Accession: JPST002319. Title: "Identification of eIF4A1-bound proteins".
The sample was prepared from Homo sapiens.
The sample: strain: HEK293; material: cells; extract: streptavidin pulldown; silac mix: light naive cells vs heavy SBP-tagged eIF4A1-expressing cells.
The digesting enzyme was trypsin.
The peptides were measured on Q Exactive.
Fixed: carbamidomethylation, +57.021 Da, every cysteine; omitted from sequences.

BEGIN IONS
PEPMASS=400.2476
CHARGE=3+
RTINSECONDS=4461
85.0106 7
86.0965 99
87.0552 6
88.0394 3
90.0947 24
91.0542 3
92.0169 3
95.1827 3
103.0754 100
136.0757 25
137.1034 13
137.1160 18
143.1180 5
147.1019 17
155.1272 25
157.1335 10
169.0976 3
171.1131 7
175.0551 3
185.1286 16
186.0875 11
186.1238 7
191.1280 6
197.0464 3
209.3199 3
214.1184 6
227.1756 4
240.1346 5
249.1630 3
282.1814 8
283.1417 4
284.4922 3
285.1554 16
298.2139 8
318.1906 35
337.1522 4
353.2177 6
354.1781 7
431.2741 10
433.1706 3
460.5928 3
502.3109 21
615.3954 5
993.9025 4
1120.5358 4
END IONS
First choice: VANVSLLALYK(+8.01) (high)
Calculated mass: 1197.7213 Da
Protein match: Small ribosomal subunit protein uS12 (RPS23, P62266)
Protein positions: 125-135
Annotation: imm L/I = 86.0965, imm N = 87.0552, imm Y = 136.0757, y1-H2O = 137.1160, a2 = 143.1180, y1 = 155.1272, internal-LA-CO = 157.1335, b2 = 171.1131, internal-LA = 185.1286, internal-AN = 186.0875, internal-NV-CO = 186.1238, internal-NV = 214.1184, internal-LL = 227.1756, b3 = 285.1554, internal-LLA = 298.2139, y2 = 318.1906, y3 = 431.2741, y4 = 502.3109, y5 = 615.3954